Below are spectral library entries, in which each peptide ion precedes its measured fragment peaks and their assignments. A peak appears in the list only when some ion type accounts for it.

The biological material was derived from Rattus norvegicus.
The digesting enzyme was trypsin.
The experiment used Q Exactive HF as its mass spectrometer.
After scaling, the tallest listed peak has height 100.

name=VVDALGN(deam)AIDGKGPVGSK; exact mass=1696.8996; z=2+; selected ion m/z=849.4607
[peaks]
129.102,"37" "y1-H2O"
147.113,"17" "y1"
157.133,"7" "internal-AL-CO"
171.113,"8" "internal-LG"
171.148,"50" "a2"
185.128,"10" "internal-AL"
187.071,"14" "internal-DA"
199.144,"31" "b2"
244.093,"7" "internal-GN(deam)A"
254.149,"8" "internal-GPV"
286.140,"31" "internal-VDA"
291.166,"23" "y3"
300.155,"28" "internal-DAL"
314.170,"76" "b3"
357.213,"17" "a4"
385.207,"73" "b4"
399.222,"44" "internal-VDAL"
470.296,"12" "a5"
487.284,"16" "y5"
498.292,"14" "b5"
514.788,"9" "y11^2"
544.308,"54" "y6"
572.301,"9" "y12^2"
600.813,"24" "y13^2"
657.360,"19" "y14^2"
672.399,"10" "y7"
692.870,"12" "y15^2"
729.425,"55" "y8"
741.374,"14" "b8"
750.384,"12" "y16^2"
750.885,"19" "y16^2 iso1"
840.934,"9" "precursor-NH3^2"
844.453,"34" "y9"
957.535,"31" "y10"
1028.575,"50" "y11"
1143.596,"27" "y12"
1182.599,"15" "y13-H2O"
1200.623,"100" "y13"
1313.696,"24" "y14"
1499.755,"11" "y16"
Confidence: 99%